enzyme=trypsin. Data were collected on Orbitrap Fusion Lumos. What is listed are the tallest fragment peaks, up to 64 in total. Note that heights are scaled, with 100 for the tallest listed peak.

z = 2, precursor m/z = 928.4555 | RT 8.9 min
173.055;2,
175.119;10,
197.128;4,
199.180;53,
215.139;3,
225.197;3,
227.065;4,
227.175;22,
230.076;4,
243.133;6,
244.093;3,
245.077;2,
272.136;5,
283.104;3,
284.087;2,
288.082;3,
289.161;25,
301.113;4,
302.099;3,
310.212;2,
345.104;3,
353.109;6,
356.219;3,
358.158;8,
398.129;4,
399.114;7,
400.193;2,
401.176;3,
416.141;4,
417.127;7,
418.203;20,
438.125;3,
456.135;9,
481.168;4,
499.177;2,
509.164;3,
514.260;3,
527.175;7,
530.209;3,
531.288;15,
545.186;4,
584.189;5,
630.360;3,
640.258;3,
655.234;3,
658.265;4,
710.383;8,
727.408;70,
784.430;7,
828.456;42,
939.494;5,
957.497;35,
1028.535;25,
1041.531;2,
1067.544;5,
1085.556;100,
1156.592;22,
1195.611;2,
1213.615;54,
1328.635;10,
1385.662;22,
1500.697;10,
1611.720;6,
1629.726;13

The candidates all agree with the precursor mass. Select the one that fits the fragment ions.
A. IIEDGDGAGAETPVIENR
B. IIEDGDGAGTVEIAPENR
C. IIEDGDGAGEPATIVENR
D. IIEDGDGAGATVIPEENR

Option A, IIEDGDGAGAETPVIENR.

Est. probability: 0.99
Ion assignments: 175.12 -> y1, 289.16 -> y2, 418.20 -> y3, 531.29 -> y4, 630.36 -> y5, 727.41 -> y6, 828.46 -> y7, 957.50 -> y8, 1028.54 -> y9, 1085.56 -> y10, 1156.59 -> y11, 1213.62 -> y12, 1328.64 -> y13, 1385.66 -> y14, 1500.70 -> y15, 1629.73 -> y16, 227.18 -> b2, 356.22 -> b3, 272.14 -> y2-NH3, 400.19 -> y3-H2O, 401.18 -> y3-NH3, 514.26 -> y4-NH3, 710.38 -> y6-NH3, 939.49 -> y8-H2O, 1067.54 -> y10-H2O, 1195.61 -> y12-H2O, 1611.72 -> y16-H2O, 199.18 -> a2, 173.06 -> DG internal, 197.13 -> PV internal, 215.14 -> IE-CO internal, 227.07 -> ED-H2O internal, 230.08 -> GDG internal, 243.13 -> IE internal, 244.09 -> EN internal, 245.08 -> ED internal, 284.09 -> EDG-H2O internal, 288.08 -> DGD internal, 301.11 -> GDGA internal, 302.10 -> EDG internal, 310.21 -> PVI internal, 345.10 -> DGDG internal, 358.16 -> IED internal, 417.13 -> EDGD internal